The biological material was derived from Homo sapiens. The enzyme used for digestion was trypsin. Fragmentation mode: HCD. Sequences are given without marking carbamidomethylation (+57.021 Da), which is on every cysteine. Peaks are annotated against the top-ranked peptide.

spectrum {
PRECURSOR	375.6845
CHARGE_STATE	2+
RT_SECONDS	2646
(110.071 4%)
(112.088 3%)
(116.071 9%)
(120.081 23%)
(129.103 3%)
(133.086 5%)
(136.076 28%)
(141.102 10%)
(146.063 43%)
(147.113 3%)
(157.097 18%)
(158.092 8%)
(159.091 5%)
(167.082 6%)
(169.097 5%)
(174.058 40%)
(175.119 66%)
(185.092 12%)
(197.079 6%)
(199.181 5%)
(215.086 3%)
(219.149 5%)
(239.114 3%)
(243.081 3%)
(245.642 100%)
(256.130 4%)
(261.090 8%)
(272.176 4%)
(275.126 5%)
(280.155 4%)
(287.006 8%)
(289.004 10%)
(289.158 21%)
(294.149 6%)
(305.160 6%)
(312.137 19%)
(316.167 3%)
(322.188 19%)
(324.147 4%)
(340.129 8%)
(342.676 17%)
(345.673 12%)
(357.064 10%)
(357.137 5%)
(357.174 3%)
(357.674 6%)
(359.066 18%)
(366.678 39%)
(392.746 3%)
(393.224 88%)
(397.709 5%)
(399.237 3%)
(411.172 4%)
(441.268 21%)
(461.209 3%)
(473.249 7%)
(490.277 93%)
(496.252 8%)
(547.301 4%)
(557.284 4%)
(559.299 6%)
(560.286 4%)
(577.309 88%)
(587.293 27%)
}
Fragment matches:
y1 +R: 175.119
y2 +F: 322.188
y3 +A: 393.224
y4 +P: 490.277
y4^2: 245.642
y5 +S: 577.309
y5^2: 289.158
b1 +[+42.0106]-M: 174.058
b2 +S: 261.090
y1-17: 158.092
y2-17: 305.160
y4-17: 473.249
y5-18: 559.299
y5-17: 560.286
y5-18^2: 280.155
b2-18: 243.081
b3-18: 340.129
b4-18: 411.172
a1: 146.063
prec-18^2: 366.678
internal-PA-28: 141.102
internal-SP-28: 157.097
internal-SP-18: 167.082
internal-PA: 169.097
internal-SP: 185.092
internal-SPA: 256.130
internal-PAF: 316.167
Imm-R-17: 112.088
Imm-F: 120.081
Call: [+42.0106]-MSPAFR, probability 99%
Modified residues: acetylation on the N-terminus
Elemental formula: C33H51N9O9S
Monoisotopic mass: 749.3530 Da
Protein match: Inositol hexakisphosphate kinase 2 (IP6K2, Q9UHH9)
Species: Homo sapiens
Order not shown by the fragments: none